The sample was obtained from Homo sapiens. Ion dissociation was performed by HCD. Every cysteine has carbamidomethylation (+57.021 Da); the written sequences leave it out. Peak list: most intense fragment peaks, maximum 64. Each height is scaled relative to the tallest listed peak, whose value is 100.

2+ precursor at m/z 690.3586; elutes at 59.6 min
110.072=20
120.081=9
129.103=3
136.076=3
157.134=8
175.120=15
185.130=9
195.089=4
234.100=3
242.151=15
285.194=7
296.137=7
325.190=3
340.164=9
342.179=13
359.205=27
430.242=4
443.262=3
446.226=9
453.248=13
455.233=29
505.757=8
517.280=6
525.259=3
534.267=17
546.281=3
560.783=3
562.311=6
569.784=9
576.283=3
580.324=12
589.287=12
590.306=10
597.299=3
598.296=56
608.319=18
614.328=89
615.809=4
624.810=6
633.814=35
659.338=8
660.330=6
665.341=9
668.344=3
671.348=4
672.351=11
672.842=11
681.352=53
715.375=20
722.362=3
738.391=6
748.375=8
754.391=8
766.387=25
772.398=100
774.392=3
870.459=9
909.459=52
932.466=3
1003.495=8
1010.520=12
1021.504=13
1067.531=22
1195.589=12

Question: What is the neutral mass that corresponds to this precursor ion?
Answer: Computed: 1378.703 Da. Method: (m/z − 1.00728) × 2.

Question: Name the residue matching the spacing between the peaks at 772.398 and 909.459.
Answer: The residue matching the gap of 137.061 is histidine (H), residue mass 137.059.

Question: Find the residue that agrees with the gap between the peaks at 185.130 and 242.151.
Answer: Spacing 57.021 -> glycine (G), residue mass 57.021.

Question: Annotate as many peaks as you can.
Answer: 175.12 y1 +R, 359.21 y3 +PS, 430.24 y4 +A, 517.28 y5 +S, 614.33 y6 +P, 715.38 y7 +T, 772.40 y8 +G, 909.46 y9 +H, 455.23 y9++, 505.76 y10++ +T, 1067.53 y11 +G, 534.27 y11++, 569.78 y12++ +A, 1195.59 y13 +G, 598.30 y13++, 633.81 y14++ +A, 185.13 b2 +LA, 242.15 b3 +G, 608.32 b7, 665.34 b8 +G, 766.39 b9 +T, 1021.50 b12 +PSA, 342.18 y3-NH3, 597.30 y6-NH3, 754.39 y8-H2O, 446.23 y9-H2O++, 525.26 y11-H2O++, 560.78 y12-H2O++, 589.29 y13-H2O++, 624.81 y14-H2O++, 453.25 b6-H2O, 590.31 b7-H2O, 748.38 b9-H2O, 932.47 b11-H2O, 1003.50 b12-H2O, 157.13 a2, 580.32 a7, 738.39 a9, 681.35 precursor-H2O++, 195.09 int. HG, 296.14 int. GTH, 110.07 imm. H

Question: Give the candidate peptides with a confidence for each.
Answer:
1. LAGAGTHGTPSAPSR: 99%

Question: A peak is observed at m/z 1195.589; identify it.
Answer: m/z 1195.589 is due to y13, that is, the last 13 residues (GAGTHGTPSAPSR), charge 1+.

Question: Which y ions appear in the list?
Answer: y1, y3, y4, y5, y6, y7, y8, y9, y10, y11, y12, y13 and y14.

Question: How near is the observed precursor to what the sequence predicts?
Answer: The theoretical m/z is 690.3549, which gives an error of +5.3 ppm.

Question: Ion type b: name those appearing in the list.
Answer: b2, b3, b7, b8, b9 and b12.